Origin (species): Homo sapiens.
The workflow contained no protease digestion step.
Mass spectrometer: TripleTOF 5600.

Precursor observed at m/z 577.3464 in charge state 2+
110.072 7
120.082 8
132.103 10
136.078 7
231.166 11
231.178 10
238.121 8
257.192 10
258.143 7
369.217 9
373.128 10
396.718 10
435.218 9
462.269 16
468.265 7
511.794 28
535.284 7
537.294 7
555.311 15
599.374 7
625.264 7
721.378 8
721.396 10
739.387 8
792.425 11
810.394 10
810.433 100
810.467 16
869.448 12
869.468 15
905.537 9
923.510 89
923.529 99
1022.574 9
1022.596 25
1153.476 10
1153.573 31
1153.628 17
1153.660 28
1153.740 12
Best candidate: KEPVTPSALVL
P(correct): 99%
Theoretical neutral mass: 1152.6754 Da; Backbone bonds with an ion: 6 of 10; Taxon: Homo sapiens; Order taken from the database: K1-E2, P3-T5, P6-S7
Matched peaks: 132.103 = y1, 231.166 = y2, 258.143 = b2, 396.718 = b8-18^2, 462.269 = b9^2, 511.794 = b10^2, 537.294 = b5-18, 555.311 = b5, 599.374 = y6, 721.396 = b7-18, 739.387 = b7, 792.425 = b8-18, 810.433 = b8, 923.529 = b9, 1022.596 = b10